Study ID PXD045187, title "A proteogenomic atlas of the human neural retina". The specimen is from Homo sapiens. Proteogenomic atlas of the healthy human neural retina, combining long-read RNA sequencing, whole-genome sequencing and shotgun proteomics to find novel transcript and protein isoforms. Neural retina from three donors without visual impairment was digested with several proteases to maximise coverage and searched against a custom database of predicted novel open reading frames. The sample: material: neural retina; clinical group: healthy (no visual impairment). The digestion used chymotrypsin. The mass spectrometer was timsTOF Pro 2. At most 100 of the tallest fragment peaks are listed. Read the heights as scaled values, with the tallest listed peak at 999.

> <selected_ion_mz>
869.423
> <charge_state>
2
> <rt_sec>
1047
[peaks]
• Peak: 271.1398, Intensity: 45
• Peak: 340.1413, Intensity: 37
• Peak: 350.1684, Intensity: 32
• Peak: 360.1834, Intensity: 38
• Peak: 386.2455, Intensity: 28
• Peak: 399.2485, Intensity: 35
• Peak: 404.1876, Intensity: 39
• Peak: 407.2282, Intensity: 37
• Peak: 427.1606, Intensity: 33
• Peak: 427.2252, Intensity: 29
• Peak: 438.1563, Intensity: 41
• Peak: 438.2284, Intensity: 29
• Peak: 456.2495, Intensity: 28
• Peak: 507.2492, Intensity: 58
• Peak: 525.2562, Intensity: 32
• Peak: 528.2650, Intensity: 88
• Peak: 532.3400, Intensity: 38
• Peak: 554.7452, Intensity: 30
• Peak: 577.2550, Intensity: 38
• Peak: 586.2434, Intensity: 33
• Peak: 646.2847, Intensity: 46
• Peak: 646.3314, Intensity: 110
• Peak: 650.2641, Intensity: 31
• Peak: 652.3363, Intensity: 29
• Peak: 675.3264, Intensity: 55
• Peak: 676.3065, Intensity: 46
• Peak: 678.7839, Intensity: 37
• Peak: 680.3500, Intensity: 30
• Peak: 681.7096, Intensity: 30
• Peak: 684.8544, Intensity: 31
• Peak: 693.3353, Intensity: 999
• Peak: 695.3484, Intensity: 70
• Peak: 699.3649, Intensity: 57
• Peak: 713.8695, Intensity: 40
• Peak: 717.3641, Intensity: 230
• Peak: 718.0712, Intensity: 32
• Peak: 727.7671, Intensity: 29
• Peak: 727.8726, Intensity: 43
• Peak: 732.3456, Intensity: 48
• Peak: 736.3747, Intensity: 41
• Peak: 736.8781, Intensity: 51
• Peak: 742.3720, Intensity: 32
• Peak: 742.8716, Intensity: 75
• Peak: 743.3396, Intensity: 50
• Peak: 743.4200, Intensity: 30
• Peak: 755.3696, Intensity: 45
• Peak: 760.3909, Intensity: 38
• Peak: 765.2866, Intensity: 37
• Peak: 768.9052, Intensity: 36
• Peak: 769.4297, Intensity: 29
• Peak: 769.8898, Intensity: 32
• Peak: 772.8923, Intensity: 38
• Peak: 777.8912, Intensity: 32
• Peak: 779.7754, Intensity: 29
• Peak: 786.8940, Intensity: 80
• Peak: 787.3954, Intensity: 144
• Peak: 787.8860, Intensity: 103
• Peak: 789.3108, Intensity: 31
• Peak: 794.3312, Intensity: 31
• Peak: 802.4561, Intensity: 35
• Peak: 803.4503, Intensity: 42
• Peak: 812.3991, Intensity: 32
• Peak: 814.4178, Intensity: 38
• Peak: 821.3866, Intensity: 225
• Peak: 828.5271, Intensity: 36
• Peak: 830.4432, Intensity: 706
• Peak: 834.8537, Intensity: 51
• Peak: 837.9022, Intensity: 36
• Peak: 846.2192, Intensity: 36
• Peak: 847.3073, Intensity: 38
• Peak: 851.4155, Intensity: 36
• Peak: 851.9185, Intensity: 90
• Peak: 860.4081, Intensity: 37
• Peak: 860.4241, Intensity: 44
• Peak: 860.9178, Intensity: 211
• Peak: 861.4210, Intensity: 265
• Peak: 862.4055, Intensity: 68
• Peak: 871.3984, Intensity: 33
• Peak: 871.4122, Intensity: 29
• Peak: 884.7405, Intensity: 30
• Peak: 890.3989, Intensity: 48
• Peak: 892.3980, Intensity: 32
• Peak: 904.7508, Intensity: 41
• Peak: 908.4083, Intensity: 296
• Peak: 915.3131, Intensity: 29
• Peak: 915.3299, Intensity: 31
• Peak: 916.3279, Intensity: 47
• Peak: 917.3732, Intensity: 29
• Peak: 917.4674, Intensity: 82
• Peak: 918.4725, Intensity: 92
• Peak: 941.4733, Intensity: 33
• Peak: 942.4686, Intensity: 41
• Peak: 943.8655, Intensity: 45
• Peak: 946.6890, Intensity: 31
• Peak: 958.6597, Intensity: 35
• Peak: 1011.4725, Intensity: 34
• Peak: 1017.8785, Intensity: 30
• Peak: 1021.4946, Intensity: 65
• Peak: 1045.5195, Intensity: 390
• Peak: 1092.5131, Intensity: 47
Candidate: SNSKQTAISQPASGNTF
Posterior probability: 99%
PTMs: none
Elemental formula: C72H116N22O28
Share of listed intensity explained: 65%
Source protein: Ubiquitin-associated protein 2-like (UBAP2L, Q14157)
Protein positions: 317-333
Taxon: Homo sapiens
Precursor neutral mass: 1736.831 Da
Order not shown by the fragments: S1-N2, S3-T6, P11-A12, S13-N15
Annotation: 525.2562 y5, 693.3353 y7 +PA, 821.3866 y8 +Q, 908.4083 y9 +S, 1021.4946 y10 +I, 1092.5131 y11 +A, 768.9052 y15^2, 646.3314 b6, 717.3641 b7 +A, 830.4432 b8 +I, 917.4674 b9 +S, 1045.5195 b10 +Q, 736.3747 b15^2, 786.8940 b16^2 +T, 675.3264 y7-H2O, 676.3065 y7-NH3, 890.3989 y9-H2O, 760.3909 y15-NH3^2, 528.2650 b5-NH3, 699.3649 b7-H2O, 812.3991 b8-H2O, 407.2282 b8-NH3^2, 727.8726 b15-NH3^2, 777.8912 b16-H2O^2, 802.4561 a8, 860.4241 p-H2O^2, 860.9178 p-NH3^2, 736.8781 b15^2+i, 787.3954 b16^2+i, 787.8860 b16^2+2i, 861.4210 p-NH3^2+i, 918.4725 b9+i